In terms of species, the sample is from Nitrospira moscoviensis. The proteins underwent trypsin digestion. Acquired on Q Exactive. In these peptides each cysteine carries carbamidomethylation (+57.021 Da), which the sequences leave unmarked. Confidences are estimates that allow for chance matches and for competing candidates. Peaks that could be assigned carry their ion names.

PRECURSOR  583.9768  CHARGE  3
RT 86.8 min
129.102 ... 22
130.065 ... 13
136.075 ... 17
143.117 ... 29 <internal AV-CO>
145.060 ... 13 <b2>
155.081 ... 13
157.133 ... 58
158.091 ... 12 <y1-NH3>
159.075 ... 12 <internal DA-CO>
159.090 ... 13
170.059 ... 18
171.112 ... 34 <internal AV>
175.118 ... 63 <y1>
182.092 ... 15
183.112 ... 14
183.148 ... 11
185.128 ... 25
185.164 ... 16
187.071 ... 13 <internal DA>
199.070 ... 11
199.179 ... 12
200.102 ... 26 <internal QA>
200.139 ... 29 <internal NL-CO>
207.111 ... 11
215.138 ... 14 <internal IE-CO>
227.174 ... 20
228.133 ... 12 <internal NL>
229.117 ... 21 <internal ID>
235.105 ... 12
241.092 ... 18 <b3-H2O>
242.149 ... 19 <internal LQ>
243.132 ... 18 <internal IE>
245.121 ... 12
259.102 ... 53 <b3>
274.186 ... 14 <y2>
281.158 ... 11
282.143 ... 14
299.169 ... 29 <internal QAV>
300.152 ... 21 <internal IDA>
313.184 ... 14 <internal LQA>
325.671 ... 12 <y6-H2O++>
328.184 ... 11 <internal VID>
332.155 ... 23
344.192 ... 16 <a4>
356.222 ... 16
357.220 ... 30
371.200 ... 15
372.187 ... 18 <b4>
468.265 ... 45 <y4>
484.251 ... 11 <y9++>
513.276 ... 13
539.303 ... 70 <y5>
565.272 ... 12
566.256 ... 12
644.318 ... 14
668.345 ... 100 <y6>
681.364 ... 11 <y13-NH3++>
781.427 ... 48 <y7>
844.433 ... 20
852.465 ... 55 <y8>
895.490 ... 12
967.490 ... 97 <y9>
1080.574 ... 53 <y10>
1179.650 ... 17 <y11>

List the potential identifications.
GSNLQAVIDAIEAGHVR 99%
Looks chimeric with: ALEGTDAEAIESATQSLMAASHK, 4+, precursor 583.53. Ions: b2 185.128, y3 371.200, y5 513.276, y6 644.318, y8 844.433